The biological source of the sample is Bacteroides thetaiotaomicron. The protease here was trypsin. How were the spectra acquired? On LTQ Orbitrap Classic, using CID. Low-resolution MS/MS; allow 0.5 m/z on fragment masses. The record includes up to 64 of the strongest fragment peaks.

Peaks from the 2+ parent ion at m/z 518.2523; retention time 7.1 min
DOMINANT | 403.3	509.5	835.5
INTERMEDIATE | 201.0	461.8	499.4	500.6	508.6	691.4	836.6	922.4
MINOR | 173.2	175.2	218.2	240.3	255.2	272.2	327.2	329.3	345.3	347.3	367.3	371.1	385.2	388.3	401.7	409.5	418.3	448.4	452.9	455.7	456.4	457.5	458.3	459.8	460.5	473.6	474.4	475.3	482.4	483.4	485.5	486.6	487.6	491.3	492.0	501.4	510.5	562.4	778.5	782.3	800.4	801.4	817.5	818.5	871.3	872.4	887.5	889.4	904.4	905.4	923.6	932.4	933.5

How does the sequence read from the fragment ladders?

Neutral precursor mass: 1034.490 Da, from m/z 518.2523 at charge 2+.

The y-ion series, read from the C-terminus, with a start of 19.018 (water plus a proton):
y2 218.2: +199.2 = tentatively A + K/Q, order unknown
y3 347.3: +129.1 = E
y4 448.4: +101.1 = T
y5 562.4: +114.0 = N
y6 691.4: +129.0 = E
y7 778.5: +87.1 = S
y8 835.5: +57.0 = G
y9 922.4: +86.9 = S
Gap between the last y ion and the whole peptide (MH+): 113.1 = L/I

b series, N-terminal residue first, counted from a proton (1.007):
b2 201.0: +200.0 = tentatively A + E, or C + P, or L/I + S, or T + V, order unknown
b4 345.3: +144.3 = tentatively G + S, order unknown
b5 474.4: +129.1 = E
b? 889.4: +415.0 = a gap, left open
Remainder from the last b ion to MH+ minus water: 128.1 = K/Q

Across the two ladders, b 889.4 to the complement of y 218.2: 71.1 = A

LSGSENTEAK matches; calculated mass 1034.488 Da. Telling L from I or K from Q takes more than these masses.

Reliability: confident, 99%
What each peak is:
| m/z | ion |
|---|---|
| 173.2 | a2 |
| 201.0 | b2 |
| 218.2 | y2 |
| 240.3 | b3-H2O |
| 345.3 | b4 |
| 347.3 | y3 |
| 418.3 | y8++ |
| 448.4 | y4 |
| 461.8 | y9++ |
| 474.4 | b5 |
| 509.5 | precursor-H2O++ |
| 562.4 | y5 |
| 691.4 | y6 |
| 778.5 | y7 |
| 800.4 | b8-H2O |
| 817.5 | y8-H2O |
| 835.5 | y8 |
| 836.6 | y8 isotope |
| 889.4 | b9 |
| 904.4 | y9-H2O |
| 922.4 | y9 |
| 923.6 | y9 isotope |